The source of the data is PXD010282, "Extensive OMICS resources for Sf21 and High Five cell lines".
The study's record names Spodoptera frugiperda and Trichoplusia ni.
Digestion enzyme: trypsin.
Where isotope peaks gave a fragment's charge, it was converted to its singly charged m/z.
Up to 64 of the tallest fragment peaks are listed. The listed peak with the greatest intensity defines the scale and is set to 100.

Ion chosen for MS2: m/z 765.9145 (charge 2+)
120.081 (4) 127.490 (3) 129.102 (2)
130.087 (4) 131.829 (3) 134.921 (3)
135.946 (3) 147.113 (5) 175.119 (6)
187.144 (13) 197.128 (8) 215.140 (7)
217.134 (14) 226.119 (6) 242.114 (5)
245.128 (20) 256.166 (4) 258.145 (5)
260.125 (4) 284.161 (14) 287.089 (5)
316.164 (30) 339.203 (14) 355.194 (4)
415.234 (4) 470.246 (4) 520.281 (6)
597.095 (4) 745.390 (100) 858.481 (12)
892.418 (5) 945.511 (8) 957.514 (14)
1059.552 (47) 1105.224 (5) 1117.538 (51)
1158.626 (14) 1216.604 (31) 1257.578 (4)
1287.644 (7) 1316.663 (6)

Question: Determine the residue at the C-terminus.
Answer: Lysine, K.

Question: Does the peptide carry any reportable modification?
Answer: No, none.

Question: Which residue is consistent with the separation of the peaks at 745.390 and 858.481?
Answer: A difference of 113.091 is observed; it matches leucine or isoleucine (L/I), residue mass 113.084.

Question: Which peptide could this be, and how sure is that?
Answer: LTSAVNSLPQLMEK
Estimated confidence: firm, 99%

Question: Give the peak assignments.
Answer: 147.113: y1, 520.281: y4, 745.390: y6, 858.481: y7, 945.511: y8, 1059.552: y9, 1158.626: y10, 215.140: b2, 129.102: y1-H2O, 130.087: y1-NH3, 258.145: y2-H2O, 197.128: b2-H2O, 284.161: b3-H2O, 187.144: a2, 226.119: internal PQ, 242.114: internal TSA-H2O, 260.125: internal TSA, 339.203: internal LPQ, 470.246: internal PQLM

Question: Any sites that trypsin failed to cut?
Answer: Missed sites: 0.

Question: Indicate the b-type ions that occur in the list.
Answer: b2.